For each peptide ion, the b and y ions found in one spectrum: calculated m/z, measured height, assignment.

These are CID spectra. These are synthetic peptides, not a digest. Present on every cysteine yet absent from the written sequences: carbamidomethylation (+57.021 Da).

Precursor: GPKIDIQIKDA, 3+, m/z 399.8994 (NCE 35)
205.082   0.02 y2
223.634   0.06 y4^2+
256.147   0.04 b5^2+
283.176   0.06 b3
287.663   0.26 y5^2+
312.689   0.27 b6^2+
333.177   0.19 y3
344.205   0.10 y6^2+
376.719   0.79 b7^2+
433.261   0.07 b8^2+
446.261   1.00 y4
458.261   0.02 y8^2+
497.308   0.03 b9^2+
511.287   0.39 b5
522.308   0.07 y9^2+
554.822   0.12 b10^2+
574.320   0.32 y5
624.372   0.31 b6
752.430   0.07 b7
865.514   0.01 b8

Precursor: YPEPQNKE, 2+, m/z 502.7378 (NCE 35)
148.060   0.07 y1
261.123   0.21 b2
276.155   0.04 y2
372.680   0.08 y6^2+
390.198   0.60 y3
421.206   0.89 y7^2+
429.211   0.07 b7^2+
487.219   0.15 b4
518.257   0.01 y4
615.310   1.00 y5
729.320   0.17 b6
744.352   0.25 y6
841.405   0.11 y7
857.415   0.17 b7

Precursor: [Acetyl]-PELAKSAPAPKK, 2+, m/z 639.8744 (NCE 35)
269.113   0.56 b2
275.208   0.04 y2
349.713   0.01 y7^2+
372.261   0.47 y3
382.197   0.90 b3
413.761   0.03 y8^2+
443.298   0.09 y4
449.279   0.03 y9^2+
453.234   0.49 b4
454.248   0.13 b9^2+
502.774   0.02 b10^2+
505.821   0.37 y10^2+
540.350   0.56 y5
566.822   0.04 b11^2+
570.343   0.08 y11^2+
581.329   0.04 b5
611.388   0.34 y6
668.361   0.13 b6
698.420   1.00 y7
739.398   0.21 b7
826.515   0.71 y8
836.451   0.04 b8
897.552   0.63 y9
907.488   0.31 b9
1004.541   0.02 b10
1010.636   0.12 y10
1132.636   0.27 b11
1139.678   0.07 y11

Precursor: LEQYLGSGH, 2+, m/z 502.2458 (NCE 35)
156.077   0.02 y1
213.098   0.05 y2
235.622   0.02 y5^2+
243.134   0.45 b2
300.130   0.11 y3
317.153   0.04 y6^2+
357.152   0.75 y4
371.193   0.27 b3
381.182   0.34 y7^2+
445.704   0.42 y8^2+
470.236   0.46 y5
534.256   0.20 b4
633.299   0.63 y6
647.340   0.52 b5
704.361   0.08 b6
761.358   1.00 y7
791.393   0.03 b7
890.400   0.09 y8

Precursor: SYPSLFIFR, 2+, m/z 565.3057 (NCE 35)
251.103   0.07 b2
322.187   0.01 y2
435.271   0.02 y3
440.258   1.00 y7^2+
548.271   0.03 b5
582.340   0.04 y4
695.424   0.02 y5
782.456   0.01 y6
879.509   0.25 y7

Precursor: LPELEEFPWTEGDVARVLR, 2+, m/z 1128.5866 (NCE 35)
340.187   0.06 b3
387.271   0.05 y3
453.271   0.02 b4
543.373   0.01 y4
558.312   0.06 y10^2+
582.313   0.05 b5
614.410   0.03 y5
651.352   0.02 y11^2+
699.878   0.09 y12^2+
711.356   0.11 b6
713.478   0.87 y6
773.412   0.46 y13^2+
828.505   0.11 y7
837.934   0.33 y14^2+
858.424   0.17 b7
885.526   0.35 y8
902.455   0.05 y15^2+
955.477   0.05 b8
958.997   1.00 y16^2+
984.989   0.04 b17^2+
1014.569   0.34 y9
1023.518   0.59 y17^2+
1041.531   0.03 b18^2+
1072.045   0.19 y18^2+
1115.617   0.03 y10
1141.556   0.03 b9
1242.604   0.15 b10
1301.696   0.03 y11
1371.647   0.10 b11
1398.749   0.23 y12
1428.668   0.01 b12
1543.695   0.24 b13
1545.817   0.14 y13
1674.860   0.03 y14
1869.902   0.04 b16
1968.970   0.02 b17

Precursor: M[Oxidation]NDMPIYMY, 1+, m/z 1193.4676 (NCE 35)
377.113   0.05 b3
476.185   0.04 y3
508.153   0.11 b4
605.206   0.02 b5
686.322   1.00 y5
718.290   0.26 b6
817.362   0.31 y6
881.353   0.53 b7
932.389   0.02 y7
1012.394   0.96 b8

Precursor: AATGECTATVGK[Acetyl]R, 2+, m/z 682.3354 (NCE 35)
244.129   0.02 b3
345.224   0.06 y2
402.246   0.63 y3
430.193   0.06 b5
467.742   0.01 y8^2+
501.314   0.22 y4
532.264   0.01 y9^2+
560.774   0.04 y10^2+
590.224   0.05 b6
602.362   0.39 y5
611.298   0.31 y11^2+
646.817   0.02 y12^2+
673.399   1.00 y6
691.272   0.01 b7
762.309   0.08 b8
774.447   0.16 y7
863.356   0.07 b9
934.477   0.27 y8
962.425   0.14 b10
1019.446   0.03 b11
1063.520   0.04 y9
1120.542   0.06 y10
1189.552   0.07 b12

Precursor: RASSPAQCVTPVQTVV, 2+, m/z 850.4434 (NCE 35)
402.210   0.03 b4
446.261   0.07 y4
479.232   0.03 b9^2+
570.299   0.06 b6
642.382   0.22 y6
691.846   0.08 b13^2+
698.358   0.19 b7
742.370   0.17 b14^2+
743.430   0.11 y7
791.904   1.00 b15^2+
842.498   0.02 y8
957.457   0.09 b9
1002.529   0.09 y9
1058.505   0.28 b10
1130.587   0.02 y10
1254.626   0.12 b12
1298.677   0.06 y12
1382.685   0.06 b13